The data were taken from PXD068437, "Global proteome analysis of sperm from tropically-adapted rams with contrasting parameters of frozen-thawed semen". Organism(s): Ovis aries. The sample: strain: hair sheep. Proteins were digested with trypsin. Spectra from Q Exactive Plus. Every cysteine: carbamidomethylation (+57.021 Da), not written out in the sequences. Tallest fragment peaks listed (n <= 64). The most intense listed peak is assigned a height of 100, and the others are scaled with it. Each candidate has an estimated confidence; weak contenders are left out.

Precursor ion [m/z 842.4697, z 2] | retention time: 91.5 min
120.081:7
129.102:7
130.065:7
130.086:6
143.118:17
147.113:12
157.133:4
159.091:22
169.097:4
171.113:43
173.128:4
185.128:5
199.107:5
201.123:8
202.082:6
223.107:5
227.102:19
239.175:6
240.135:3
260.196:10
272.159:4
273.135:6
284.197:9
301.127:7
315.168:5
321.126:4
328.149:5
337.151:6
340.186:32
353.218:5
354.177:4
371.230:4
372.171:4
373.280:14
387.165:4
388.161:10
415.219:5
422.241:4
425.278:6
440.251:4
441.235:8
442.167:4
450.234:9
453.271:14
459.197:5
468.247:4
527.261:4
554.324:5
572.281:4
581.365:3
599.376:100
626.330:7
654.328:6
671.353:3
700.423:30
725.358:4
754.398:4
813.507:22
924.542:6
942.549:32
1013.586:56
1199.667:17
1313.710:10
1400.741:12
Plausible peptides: {"VALSNWAELTPELLK": "very high, 99%"}
Mods: none
Calculated monoisotopic mass: 1682.9243 Da
Bond coverage: 12 of 14
Protein: Coiled-coil domain-containing protein 14 (JEQ12_001430, A0A836D8K0)
Location: 59-73
Organism: Ovis aries
Order not shown by the fragments: V1-A2, P11-E12
Peak annotations:
ion	m/z
y1-H2O+	129.10
y1-NH3+	130.09
a2+	143.12
y1+	147.11
internal AL-CO	157.13
imm. W	159.09
b2+	171.11
internal LS-CO	173.13
internal AL	185.13
internal TP	199.11
internal LS	201.12
internal SN	202.08
internal PE	227.10
y2+	260.20
internal ALS	272.16
internal NW-CO	273.14
b3+	284.20
internal NW	301.13
internal LSN	315.17
internal TPE	328.15
internal PEL	340.19
b4-H2O+	353.22
b4+	371.23
y3+	373.28
internal WAE	387.17
internal SNW	388.16
internal AELT	415.22
internal ELTP	441.24
internal PELL	453.27
internal SNWA	459.20
b5-NH3+	468.25
y5-H2O+	581.37
y5+	599.38
b6-NH3+	654.33
b6+	671.35
y6+	700.42
b7-NH3+	725.36
y7+	813.51
y8-H2O+	924.54
y8+	942.55
y9+	1013.59
y10+	1199.67
y11+	1313.71
y12+	1400.74